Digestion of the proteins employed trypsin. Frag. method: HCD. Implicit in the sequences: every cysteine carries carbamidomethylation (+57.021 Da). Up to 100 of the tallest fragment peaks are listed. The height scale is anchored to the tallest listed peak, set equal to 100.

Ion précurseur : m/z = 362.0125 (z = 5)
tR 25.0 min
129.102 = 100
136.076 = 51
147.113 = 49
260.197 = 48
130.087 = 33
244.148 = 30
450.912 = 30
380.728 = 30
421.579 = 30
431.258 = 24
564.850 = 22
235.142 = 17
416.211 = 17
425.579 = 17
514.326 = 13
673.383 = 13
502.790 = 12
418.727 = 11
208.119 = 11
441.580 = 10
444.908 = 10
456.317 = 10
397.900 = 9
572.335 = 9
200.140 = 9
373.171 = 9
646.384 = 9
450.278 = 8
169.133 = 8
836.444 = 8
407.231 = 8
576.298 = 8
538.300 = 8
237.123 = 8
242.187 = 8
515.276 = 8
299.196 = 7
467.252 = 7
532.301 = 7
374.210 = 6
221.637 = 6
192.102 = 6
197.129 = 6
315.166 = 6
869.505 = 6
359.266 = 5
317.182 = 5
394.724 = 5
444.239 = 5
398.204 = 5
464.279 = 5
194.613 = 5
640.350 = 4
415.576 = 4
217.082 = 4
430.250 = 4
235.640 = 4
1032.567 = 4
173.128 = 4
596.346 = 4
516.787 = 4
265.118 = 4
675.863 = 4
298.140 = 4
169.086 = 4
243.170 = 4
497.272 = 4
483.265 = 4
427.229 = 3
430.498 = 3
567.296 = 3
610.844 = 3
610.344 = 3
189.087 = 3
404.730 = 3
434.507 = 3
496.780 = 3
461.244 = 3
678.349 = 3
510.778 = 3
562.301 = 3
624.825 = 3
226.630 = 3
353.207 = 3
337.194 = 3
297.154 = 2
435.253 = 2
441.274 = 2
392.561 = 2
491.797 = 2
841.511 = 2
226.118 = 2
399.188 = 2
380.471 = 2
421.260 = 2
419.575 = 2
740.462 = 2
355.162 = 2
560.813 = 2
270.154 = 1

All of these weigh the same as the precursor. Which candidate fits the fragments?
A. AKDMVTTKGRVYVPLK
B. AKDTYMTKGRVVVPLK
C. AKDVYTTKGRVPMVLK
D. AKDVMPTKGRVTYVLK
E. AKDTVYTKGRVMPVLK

The answer is E, AKDTVYTKGRVMPVLK. In terms of matched b and y ions, the counts are 8 for A, 9 for B, 14 for C, 7 for D and 22 for E.

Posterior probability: 0.99
Ion assignments:
- y1-H2O, 129.102
- y1-NH3, 130.087
- immonium Y, 136.076
- y1, 147.113
- internal PV-CO, 169.133
- internal DT-CO, 189.087
- internal PV, 197.129
- b2, 200.140
- internal DT, 217.082
- internal YT-CO, 237.123
- y2-H2O, 242.187
- y2-NH3, 243.170
- y2, 260.197
- internal YT, 265.118
- b3-H2O, 297.154
- b3-NH3, 298.140
- b3, 315.166
- y3, 359.266
- b10+++, 374.210
- b4-H2O, 398.204
- b4-NH3, 399.188
- b11+++, 407.231
- b4, 416.211
- y11+++, 431.258
- internal GRVM, 444.239
- y8++, 450.278
- b12+++, 450.912
- y4, 456.317
- y12+++, 464.279
- b13+++, 483.265
- b5-H2O, 497.272
- y9++, 514.326
- b5, 515.276
- b10++, 560.813
- y10++, 564.850
- b11++, 610.344
- b11++ 13C, 610.844
- y11++, 646.384
- b12++, 675.863
- b6, 678.349